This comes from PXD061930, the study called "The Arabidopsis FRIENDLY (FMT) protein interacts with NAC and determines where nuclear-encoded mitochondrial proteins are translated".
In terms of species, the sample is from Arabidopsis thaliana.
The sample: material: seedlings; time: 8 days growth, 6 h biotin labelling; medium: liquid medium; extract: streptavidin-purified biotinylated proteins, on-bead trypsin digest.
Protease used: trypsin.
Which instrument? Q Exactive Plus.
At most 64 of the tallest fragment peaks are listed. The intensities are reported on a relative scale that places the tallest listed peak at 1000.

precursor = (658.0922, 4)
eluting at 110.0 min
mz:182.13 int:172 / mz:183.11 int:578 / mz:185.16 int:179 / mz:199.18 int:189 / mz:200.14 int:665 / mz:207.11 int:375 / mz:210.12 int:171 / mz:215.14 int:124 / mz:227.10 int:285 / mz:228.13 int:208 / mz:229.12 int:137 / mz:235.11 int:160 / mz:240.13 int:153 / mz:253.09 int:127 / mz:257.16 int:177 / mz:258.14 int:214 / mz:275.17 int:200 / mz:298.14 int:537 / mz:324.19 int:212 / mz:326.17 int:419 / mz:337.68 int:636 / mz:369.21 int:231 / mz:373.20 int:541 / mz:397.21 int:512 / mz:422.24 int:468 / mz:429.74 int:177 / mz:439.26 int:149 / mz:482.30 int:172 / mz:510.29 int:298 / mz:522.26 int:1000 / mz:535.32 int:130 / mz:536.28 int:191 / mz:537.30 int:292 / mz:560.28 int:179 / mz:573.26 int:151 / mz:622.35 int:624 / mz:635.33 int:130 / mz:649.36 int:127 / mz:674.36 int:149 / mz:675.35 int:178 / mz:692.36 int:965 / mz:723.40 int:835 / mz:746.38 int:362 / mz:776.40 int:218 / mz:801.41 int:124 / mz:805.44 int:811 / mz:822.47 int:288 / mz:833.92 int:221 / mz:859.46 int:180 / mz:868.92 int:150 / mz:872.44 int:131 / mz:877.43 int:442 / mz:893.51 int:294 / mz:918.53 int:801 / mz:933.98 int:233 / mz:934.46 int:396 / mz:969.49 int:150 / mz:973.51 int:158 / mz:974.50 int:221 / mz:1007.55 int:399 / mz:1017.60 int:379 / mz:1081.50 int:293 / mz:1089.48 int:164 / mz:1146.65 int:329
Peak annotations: 200.14 = a(2); 210.12 = b(2)-H2O; 228.13 = b(2); 253.09 = int DH; 257.16 = y(2)-H2O; 258.14 = y(2)-NH3; 275.17 = y(2); 324.19 = b(3)-NH3; 337.68 = b(6)-H2O²⁺; 373.20 = b(7)-H2O²⁺; 422.24 = y(3); 429.74 = b(8)-H2O²⁺; 535.32 = y(4); 537.30 = b(5)-H2O; 622.35 = y(5); 674.36 = b(6)-H2O; 675.35 = b(6)-NH3; 692.36 = b(6); 723.40 = y(6); 746.38 = b(7)-NH3; 776.40 = y(14)²⁺; 801.41 = y(22)³⁺; 805.44 = y(7)-NH3; 822.47 = y(7); 833.92 = y(15)²⁺; 859.46 = b(8)-NH3; 868.92 = b(16)²⁺; 877.43 = y(16)²⁺; 893.51 = y(8); 933.98 = y(17)²⁺; 969.49 = y(18)²⁺; 1007.55 = y(9)
Suggested sequence: QVIVDHALSN(deam)GETEKNAVTSIFQK (prob. 98%)
Mods: deamidation on N10; Molecular formula: C114H185N31O40; Error: +0.1 ppm; Explained intensity: 54%; Precursor neutral mass: 2628.340 Da